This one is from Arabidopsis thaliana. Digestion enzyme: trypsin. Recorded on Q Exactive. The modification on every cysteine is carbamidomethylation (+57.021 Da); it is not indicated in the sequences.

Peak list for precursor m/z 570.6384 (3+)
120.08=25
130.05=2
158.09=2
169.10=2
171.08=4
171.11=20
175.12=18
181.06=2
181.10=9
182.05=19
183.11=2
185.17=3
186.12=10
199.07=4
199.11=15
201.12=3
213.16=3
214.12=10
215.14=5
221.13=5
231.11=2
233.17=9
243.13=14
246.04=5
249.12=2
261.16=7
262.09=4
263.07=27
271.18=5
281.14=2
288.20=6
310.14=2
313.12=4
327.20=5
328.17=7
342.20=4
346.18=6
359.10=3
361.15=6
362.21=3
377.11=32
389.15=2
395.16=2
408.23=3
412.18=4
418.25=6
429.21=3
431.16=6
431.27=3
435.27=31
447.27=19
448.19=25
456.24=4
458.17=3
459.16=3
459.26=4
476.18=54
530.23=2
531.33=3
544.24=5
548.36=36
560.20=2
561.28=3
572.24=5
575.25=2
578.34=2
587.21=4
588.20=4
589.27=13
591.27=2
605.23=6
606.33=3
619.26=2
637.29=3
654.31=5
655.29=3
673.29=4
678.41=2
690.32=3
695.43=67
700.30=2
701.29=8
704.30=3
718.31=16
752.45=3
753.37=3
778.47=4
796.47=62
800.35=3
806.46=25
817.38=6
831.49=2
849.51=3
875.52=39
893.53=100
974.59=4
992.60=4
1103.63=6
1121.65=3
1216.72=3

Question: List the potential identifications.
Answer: DM[+15.9949]NVIEVPTFLFIR
Match probability: 0.99
Also possible: none found

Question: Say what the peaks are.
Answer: F immonium 120.08, y1-NH3 158.09, internal PT-CO 171.11, y1 175.12, internal PT-H2O 181.10, internal VI-CO 185.17, internal NV-CO 186.12, b2-CH4SO 199.07, internal PT 199.11, internal VI 213.16, internal NV 214.12, internal IE-CO 215.14, internal TF-CO 221.13, internal TF-H2O 231.11, internal FL-CO 233.17, internal IE 243.13, internal TF 249.12, internal FL 261.16, internal M[+15.9949]N 262.09, b2 263.07, y2-NH3 271.18, y2 288.20, b3-CH4SO 313.12, internal NVI 327.20, internal PTF-H2O 328.17, internal VIE 342.20, internal PTF 346.18, b3-H2O 359.10, internal M[+15.9949]NV 361.15, internal TFL 362.21, b3 377.11, internal FLF 408.23, b4-CH4SO 412.18, y3-NH3 418.25, y3 435.27, y7++ 447.27, a4 448.19, internal NVIE 456.24, b4-H2O 458.17, b4-NH3 459.16, internal PTFL 459.26, b4 476.18, y4-NH3 531.33, y4 548.36, b5-NH3 572.24, b5 589.27, internal PTFLF 606.33, b6-CH4SO 654.31, y5-NH3 678.41, a6 690.32, y5 695.43, b6-H2O 700.30, b6-NH3 701.29, b6 718.31, y6-H2O 778.47, y6 796.47, b7-NH3 800.35, b7 817.38, y7-H2O 875.52, y7 893.53, y8-H2O 974.59, y8 992.60, y9-H2O 1103.63, y9 1121.65, y10-H2O 1216.72

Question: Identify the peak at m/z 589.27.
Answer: That's b5 at m/z 589.27, in other words the first 5 residues (DMNVI), charge 1+.

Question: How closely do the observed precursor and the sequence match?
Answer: The theoretical value, m/z 570.6359, yields a relative error of +4.4 ppm.

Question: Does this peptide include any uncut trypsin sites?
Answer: Missed cleavages: none.

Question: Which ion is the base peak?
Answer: What appears at m/z 893.53 is y7, namely the last 7 residues (PTFLFIR), charge 1+.